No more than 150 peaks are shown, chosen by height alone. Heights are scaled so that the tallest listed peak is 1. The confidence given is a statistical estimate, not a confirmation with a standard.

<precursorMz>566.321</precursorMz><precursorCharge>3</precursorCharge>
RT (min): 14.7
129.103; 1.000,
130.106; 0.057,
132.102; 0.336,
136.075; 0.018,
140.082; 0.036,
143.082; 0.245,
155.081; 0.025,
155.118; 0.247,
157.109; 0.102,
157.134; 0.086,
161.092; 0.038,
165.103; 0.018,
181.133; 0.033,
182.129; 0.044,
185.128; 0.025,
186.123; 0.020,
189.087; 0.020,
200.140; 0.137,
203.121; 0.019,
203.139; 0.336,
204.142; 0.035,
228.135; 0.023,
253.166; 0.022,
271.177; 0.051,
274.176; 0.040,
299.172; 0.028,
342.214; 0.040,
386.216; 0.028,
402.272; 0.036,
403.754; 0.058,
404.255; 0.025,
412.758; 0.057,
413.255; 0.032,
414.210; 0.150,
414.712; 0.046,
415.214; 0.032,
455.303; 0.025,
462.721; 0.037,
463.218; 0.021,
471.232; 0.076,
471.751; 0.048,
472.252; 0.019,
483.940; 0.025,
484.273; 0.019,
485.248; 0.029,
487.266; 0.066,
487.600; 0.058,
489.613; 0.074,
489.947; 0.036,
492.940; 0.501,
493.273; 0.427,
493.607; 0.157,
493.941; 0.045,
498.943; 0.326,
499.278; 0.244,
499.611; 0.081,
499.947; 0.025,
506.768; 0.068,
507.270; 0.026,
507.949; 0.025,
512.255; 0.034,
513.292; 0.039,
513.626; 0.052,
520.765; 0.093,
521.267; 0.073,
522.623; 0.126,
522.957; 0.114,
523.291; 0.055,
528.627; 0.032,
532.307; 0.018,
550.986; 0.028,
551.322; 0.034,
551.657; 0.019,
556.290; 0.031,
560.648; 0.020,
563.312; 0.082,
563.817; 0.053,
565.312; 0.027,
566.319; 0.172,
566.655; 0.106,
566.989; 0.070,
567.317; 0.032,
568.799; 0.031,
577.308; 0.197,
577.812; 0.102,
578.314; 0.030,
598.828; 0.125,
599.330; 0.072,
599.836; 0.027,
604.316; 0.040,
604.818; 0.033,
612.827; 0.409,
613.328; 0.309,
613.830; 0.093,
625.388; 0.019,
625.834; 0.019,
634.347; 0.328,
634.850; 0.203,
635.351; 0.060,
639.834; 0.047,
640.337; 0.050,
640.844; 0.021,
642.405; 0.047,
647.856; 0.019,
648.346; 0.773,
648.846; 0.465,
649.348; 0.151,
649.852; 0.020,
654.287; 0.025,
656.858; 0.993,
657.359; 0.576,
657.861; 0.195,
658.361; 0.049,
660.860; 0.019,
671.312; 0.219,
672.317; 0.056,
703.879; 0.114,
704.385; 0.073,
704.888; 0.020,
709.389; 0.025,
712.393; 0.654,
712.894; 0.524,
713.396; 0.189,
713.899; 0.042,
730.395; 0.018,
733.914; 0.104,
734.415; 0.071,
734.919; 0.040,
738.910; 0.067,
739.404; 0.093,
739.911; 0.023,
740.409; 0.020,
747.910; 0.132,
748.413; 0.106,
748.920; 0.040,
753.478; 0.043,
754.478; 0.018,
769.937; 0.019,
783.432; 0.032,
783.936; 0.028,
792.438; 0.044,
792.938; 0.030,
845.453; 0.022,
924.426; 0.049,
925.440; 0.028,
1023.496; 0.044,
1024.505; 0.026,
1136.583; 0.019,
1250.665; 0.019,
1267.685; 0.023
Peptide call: RQEAADRNVIAAKAAL (almost certain)
Elemental formula: C71H125N25O23; Calculated mass: 1695.9380 Da; Bonds covered: 12 of 15
Peaks accounted for:
132.102 → y1
203.139 → y2
274.176 → y3
402.272 → y4
414.210 → b3
485.248 → b4
556.290 → b5
671.312 → b6
471.232 → b8++
520.765 → b9++
577.308 → b10++
612.827 → b11++
648.346 → b12++
712.393 → b13++
747.910 → b14++
783.432 → b15++
185.128 → y2-H2O
654.287 → b6-NH3
924.426 → b8-NH3
462.721 → b8-NH3++
1023.496 → b9-NH3
512.255 → b9-NH3++
1136.583 → b10-NH3
568.799 → b10-NH3++
604.316 → b11-NH3++
639.834 → b12-NH3++
703.879 → b13-NH3++
738.910 → b14-H2O++
739.404 → b14-NH3++
386.216 → a3
560.648 → prec-NH3+++
566.319 → prec+++
143.082 → internal-AA
200.140 → internal-AK
271.177 → internal-AAK
342.214 → internal-AAKA
204.142 → y2 13C
415.214 → b3 13C
463.218 → b8-NH3++ 13C
521.267 → b9++ 13C
566.655 → prec+++ 13C
566.989 → prec+++ 13C2
577.812 → b10++ 13C
578.314 → b10++ 13C2
604.818 → b11-NH3++ 13C
613.328 → b11++ 13C
613.830 → b11++ 13C2
640.337 → b12-NH3++ 13C
640.844 → b12-NH3++ 13C2
648.846 → b12++ 13C
649.348 → b12++ 13C2
649.852 → b12++ 13C3
672.317 → b6 13C
704.385 → b13-NH3++ 13C
704.888 → b13-NH3++ 13C2
712.894 → b13++ 13C
713.396 → b13++ 13C2
713.899 → b13++ 13C3
739.911 → b14-NH3++ 13C
740.409 → b14-NH3++ 13C2
748.413 → b14++ 13C
748.920 → b14++ 13C2
783.936 → b15++ 13C
1024.505 → b9-NH3 13C

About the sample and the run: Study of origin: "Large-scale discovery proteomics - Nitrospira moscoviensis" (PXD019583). Source species: Nitrospira moscoviensis. Sample details: strain: M-1; genome: NZ_CP011801.1; material: cells; medium: NOB mineral salts medium with nitrite; setting: membrane bioreactor, steady state; extract: membrane protein fraction (DDM solubilised). Peptides were produced with chymotrypsin as the protease. The data come from Q Exactive.